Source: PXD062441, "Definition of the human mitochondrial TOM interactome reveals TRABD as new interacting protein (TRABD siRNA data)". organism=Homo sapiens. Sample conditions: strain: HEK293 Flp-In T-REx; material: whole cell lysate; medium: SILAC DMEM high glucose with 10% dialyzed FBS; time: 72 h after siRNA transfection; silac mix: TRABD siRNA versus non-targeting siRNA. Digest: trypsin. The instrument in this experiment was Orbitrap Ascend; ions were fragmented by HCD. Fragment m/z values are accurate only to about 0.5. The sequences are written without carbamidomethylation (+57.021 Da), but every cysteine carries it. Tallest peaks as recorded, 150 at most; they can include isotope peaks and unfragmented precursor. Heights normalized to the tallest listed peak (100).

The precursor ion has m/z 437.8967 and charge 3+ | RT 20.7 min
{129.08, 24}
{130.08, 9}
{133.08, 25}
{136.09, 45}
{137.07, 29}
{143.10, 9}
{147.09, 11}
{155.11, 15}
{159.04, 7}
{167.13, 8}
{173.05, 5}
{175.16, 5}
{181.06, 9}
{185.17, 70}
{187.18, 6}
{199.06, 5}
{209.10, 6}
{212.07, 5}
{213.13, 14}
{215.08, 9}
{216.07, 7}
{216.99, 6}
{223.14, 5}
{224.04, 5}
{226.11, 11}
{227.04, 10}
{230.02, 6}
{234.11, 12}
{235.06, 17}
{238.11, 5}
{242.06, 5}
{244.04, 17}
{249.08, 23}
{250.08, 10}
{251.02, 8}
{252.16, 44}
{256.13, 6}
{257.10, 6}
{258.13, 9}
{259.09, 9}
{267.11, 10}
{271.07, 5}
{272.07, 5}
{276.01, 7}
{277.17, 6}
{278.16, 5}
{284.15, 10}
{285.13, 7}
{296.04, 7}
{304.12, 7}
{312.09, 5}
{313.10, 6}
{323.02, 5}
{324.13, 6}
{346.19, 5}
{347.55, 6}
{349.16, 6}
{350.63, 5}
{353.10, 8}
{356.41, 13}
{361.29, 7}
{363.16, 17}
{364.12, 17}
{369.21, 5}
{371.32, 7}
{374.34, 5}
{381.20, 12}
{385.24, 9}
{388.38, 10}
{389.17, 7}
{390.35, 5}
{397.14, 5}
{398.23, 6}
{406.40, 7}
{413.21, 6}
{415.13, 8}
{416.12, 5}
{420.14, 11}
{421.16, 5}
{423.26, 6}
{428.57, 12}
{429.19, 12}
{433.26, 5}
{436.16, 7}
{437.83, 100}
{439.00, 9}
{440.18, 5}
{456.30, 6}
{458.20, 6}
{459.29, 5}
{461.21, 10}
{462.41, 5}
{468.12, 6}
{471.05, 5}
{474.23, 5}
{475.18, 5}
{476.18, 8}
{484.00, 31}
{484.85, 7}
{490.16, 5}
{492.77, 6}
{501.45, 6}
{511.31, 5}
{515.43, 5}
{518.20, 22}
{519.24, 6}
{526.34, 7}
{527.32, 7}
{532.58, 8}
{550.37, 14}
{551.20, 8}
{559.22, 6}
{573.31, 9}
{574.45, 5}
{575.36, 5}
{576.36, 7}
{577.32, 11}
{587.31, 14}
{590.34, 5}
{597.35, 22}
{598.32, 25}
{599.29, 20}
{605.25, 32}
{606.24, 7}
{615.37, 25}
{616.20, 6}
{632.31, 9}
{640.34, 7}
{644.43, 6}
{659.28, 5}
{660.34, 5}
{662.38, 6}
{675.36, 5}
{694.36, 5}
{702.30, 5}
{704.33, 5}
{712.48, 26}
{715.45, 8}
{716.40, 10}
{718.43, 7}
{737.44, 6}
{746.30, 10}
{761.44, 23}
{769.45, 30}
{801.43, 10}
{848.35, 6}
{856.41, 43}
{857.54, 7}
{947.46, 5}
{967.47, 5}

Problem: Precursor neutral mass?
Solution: It is 1310.668 Da, since (m/z − 1.00728) × 3 gives that value.

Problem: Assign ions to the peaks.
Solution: 155.11 is y1, 252.16 is y2, 381.20 is y3, 518.20 is y4, 615.37 is y5, 712.48 is y6, 769.45 is y7, 385.24 is y7(2+), 856.41 is y8, 492.77 is y9(2+), 550.37 is y10(2+), 213.13 is b2, 456.30 is b4, 349.16 is b7(2+), 234.11 is y2-H2O, 363.16 is y3-H2O, 598.32 is y5-NH3, 694.36 is y6-H2O, 967.47 is y9-NH3, 185.17 is a2, 519.24 is y4 iso1, 616.20 is y5 iso1, 857.54 is y8 iso1

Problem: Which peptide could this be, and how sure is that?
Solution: LVDQSGPPHEPK[Label:13C(6)15N(2)]
Confidence: 0.99